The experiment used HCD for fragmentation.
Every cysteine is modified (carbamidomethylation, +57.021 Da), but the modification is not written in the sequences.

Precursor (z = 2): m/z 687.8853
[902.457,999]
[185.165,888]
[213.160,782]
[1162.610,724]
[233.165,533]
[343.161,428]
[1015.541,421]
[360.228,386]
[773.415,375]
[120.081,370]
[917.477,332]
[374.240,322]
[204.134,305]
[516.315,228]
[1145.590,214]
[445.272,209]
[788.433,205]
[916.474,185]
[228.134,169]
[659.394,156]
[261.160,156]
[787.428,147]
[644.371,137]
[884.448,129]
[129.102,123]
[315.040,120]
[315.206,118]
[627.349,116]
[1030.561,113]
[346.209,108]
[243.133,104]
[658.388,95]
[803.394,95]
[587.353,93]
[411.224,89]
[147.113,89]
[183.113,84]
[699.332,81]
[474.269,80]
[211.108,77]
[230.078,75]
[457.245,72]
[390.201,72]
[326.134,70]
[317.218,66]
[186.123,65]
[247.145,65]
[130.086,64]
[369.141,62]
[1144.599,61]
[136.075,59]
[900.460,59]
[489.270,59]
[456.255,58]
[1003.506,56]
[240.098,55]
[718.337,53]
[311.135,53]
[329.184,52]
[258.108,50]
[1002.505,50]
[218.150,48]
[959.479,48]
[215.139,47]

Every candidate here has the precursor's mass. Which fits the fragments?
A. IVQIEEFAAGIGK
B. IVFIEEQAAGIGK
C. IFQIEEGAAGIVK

B: IVFIEEQAAGIGK. b and y ions matched: 8 for A, 13 for B and 3 for C.

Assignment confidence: 0.99
Peak annotations: imm. F 120.081 | y1-H2O 129.102 | y1-NH3 130.086 | y1 147.113 | a2 185.165 | y2-H2O 186.123 | y2 204.134 | b2 213.160 | internal IE-CO 215.139 | internal GIG 228.134 | internal FI-CO 233.165 | internal EQ-H2O 240.098 | internal IE 243.133 | internal VF 247.145 | internal EQ 258.108 | internal FI 261.160 | y3 317.218 | b3 360.228 | y4 374.240 | internal FIE 390.201 | y5 445.272 | internal VFIE 489.270 | y6 516.315 | y7-NH3 627.349 | y7 644.371 | y8 773.415 | y9-H2O 884.448 | y9 902.457 | y10 1015.541 | y11-H2O 1144.599 | y11-NH3 1145.590 | y11 1162.610